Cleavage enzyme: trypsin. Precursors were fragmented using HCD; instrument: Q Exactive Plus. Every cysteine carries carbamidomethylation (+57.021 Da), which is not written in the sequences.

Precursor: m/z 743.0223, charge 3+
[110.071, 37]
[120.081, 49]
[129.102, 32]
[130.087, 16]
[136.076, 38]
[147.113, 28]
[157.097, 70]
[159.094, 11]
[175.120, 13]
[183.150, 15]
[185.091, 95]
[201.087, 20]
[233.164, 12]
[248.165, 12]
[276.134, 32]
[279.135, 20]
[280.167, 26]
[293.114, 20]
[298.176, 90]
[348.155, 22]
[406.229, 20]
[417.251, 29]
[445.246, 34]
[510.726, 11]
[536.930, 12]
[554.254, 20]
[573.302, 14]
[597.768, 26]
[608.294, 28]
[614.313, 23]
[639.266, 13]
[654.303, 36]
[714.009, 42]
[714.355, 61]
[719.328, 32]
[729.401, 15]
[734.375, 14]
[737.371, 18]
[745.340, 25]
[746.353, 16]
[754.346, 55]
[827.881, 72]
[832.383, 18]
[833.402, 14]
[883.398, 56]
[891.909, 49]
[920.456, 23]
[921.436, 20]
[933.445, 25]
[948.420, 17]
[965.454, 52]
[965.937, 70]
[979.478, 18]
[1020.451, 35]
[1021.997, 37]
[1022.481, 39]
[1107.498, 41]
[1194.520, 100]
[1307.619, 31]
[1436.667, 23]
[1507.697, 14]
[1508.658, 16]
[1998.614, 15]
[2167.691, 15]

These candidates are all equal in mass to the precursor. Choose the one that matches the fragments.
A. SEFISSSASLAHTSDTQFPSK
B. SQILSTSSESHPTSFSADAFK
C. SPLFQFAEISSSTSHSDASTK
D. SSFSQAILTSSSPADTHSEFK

Choice C (SPLFQFAEISSSTSHSDASTK).

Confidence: 0.99
Identified fragments:
| m/z | ion |
|---|---|
| 110.071 | Imm-H |
| 120.081 | Imm-F |
| 129.102 | y1-H2O |
| 130.087 | y1-NH3 |
| 147.113 | y1 |
| 157.097 | a2 |
| 159.094 | y3-H2O 2+ |
| 185.091 | b2 |
| 201.087 | internal AE |
| 248.165 | y2 |
| 276.134 | internal FQ |
| 280.167 | b3-H2O |
| 298.176 | b3 |
| 348.155 | internal FAE |
| 406.229 | y4 |
| 417.251 | a4 |
| 445.246 | b4 |
| 510.726 | y10 2+ |
| 554.254 | y11 2+ |
| 573.302 | b5 |
| 597.768 | y12 2+ |
| 608.294 | y6 |
| 654.303 | y13 2+ |
| 714.009 | y20 3+ |
| 745.340 | y7 |
| 754.346 | y15 2+ |
| 827.881 | y16 2+ |
| 832.383 | y8 |
| 883.398 | y17-NH3 2+ |
| 891.909 | y17 2+ |
| 920.456 | b8 |
| 933.445 | y9 |
| 965.454 | y18 2+ |
| 1020.451 | y10 |
| 1021.997 | y19 2+ |
| 1107.498 | y11 |
| 1194.520 | y12 |
| 1307.619 | y13 |
| 1436.667 | y14 |
| 1507.697 | y15 |